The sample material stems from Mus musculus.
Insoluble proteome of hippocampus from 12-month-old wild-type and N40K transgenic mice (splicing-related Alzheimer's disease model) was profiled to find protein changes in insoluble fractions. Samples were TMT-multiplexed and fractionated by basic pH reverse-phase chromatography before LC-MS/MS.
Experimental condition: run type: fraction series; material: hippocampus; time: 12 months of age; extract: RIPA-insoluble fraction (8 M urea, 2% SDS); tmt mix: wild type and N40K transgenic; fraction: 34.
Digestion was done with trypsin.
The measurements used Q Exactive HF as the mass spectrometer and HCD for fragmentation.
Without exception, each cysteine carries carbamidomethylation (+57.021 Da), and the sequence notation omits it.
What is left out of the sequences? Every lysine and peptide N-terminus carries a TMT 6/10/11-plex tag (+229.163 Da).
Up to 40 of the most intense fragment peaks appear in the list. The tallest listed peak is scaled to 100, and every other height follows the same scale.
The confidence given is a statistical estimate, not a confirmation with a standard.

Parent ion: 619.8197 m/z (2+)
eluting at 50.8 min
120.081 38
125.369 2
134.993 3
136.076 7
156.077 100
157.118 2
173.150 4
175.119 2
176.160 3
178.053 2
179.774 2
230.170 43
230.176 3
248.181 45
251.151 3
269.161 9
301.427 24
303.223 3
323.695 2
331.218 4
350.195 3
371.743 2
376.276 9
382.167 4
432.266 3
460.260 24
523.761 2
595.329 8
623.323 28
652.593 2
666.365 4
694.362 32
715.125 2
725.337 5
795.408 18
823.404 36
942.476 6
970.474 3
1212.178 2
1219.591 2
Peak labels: 156.077: y1 +H, 269.161: y2 +L, 331.218: b1 +T, 460.260: b2 +E, 623.323: b3 +Y, 694.362: b4 +A, 823.404: b5 +E, 970.474: b6 +F, 251.151: y2-H2O, 303.223: a1, 432.266: a2, 595.329: a3, 666.365: a4, 795.408: a5, 942.476: a6, 120.081: imm. F, 136.076: imm. Y, 230.170: whole tag
Assignment: TEYAEFLH
Assignment confidence: 0.99
Formula: C55[13C]4H84N11[15N]O17; Share of listed intensity explained: 74%; Backbone bonds with an ion: 7 of 7; Precursor neutral mass: 1237.625 Da; Cleavage: one end was not made by the enzyme; Order not shown by the fragments: none